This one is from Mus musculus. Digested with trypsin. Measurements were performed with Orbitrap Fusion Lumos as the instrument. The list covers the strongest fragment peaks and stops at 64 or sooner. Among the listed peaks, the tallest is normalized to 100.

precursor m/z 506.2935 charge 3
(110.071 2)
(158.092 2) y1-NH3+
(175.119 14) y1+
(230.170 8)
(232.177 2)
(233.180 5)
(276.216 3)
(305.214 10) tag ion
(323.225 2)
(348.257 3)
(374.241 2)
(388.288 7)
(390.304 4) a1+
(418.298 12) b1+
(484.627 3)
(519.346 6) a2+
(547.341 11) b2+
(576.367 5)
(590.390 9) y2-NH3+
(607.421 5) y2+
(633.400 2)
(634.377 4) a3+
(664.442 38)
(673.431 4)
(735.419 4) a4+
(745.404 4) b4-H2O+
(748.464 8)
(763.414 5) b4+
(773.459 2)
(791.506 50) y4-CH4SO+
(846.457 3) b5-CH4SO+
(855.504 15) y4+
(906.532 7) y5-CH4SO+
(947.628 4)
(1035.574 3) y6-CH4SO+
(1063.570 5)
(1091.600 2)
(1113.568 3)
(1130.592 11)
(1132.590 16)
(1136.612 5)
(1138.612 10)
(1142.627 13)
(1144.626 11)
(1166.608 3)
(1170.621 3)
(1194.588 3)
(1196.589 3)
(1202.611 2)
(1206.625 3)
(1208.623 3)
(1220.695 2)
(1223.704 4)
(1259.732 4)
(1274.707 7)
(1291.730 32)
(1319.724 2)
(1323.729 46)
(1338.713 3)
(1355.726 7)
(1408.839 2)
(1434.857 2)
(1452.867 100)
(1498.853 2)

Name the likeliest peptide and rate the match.
[TMTpro]-LEDTM[Oxidation]K[TMTpro]R
Estimated confidence: almost certain, 99%

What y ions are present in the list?
y1, y2 and y4.

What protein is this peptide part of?
Carnitine O-palmitoyltransferase 2, mitochondrial (Cpt2, P52825), residues 57 to 63.

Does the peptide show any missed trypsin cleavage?
n = 1; after K6.